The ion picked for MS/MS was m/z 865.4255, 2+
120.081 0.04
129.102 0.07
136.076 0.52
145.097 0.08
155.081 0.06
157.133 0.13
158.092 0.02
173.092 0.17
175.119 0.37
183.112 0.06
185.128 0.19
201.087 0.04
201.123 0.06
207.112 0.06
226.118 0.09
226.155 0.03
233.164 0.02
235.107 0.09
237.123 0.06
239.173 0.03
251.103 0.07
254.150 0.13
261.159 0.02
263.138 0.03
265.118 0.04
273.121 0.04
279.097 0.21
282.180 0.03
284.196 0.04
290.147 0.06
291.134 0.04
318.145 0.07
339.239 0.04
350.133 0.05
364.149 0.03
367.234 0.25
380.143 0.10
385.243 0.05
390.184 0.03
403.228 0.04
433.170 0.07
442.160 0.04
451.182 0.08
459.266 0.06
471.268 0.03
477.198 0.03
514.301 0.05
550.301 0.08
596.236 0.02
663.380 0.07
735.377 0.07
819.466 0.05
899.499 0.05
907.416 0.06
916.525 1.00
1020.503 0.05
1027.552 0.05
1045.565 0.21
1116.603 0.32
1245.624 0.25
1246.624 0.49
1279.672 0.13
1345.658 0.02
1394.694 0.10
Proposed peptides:
* ATYDYAEPGVIFIDR (99%)
Theoretical neutral mass: 1728.8359 Da; Precursor mass error: +0.3 ppm; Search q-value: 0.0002; Neutral mass: 1728.836 Da
What each peak is: y1 at 175.119; y2 at 290.147; y3 at 403.228; y4 at 550.301; y5 at 663.380; y7 at 819.466; y8 at 916.525; y9 at 1045.565; y10 at 1116.603; y11 at 1279.672; y12 at 1394.694; b2 at 173.092; b4 at 451.182; y1-NH3 at 158.092; y2-NH3 at 273.121; y8-NH3 at 899.499; y9-H2O at 1027.552; b2-H2O at 155.081; b3-H2O at 318.145; b4-H2O at 433.170; b5-H2O at 596.236; a2 at 145.097; int AE at 201.087; int YA-CO at 207.112; int IF-CO at 233.164; int YA at 235.107; int TY-CO at 237.123; int YD-CO at 251.103; int PGV at 254.150; int IF at 261.159; int TY at 265.118; int YD at 279.097; int DYA at 350.133; int YAE at 364.149; int PGVI at 367.234; int TYD at 380.143; int YDY at 442.160; int PGVIF at 514.301; F immonium at 120.081; Y immonium at 136.076

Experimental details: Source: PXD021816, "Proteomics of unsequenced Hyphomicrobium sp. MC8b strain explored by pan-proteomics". Sample organism: Hyphomicrobium sp. MC8b. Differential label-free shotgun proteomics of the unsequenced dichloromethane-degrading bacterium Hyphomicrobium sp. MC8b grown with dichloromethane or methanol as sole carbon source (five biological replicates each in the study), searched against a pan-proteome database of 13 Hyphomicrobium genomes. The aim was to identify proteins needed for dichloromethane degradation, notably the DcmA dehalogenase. Experimental condition: strain: MC8b; material: cells; medium: mineral minimal medium; time: exponential phase; genome: PRJEB40967. Peptides were generated by digestion with trypsin. Tandem mass spectra were obtained on Q Exactive HF.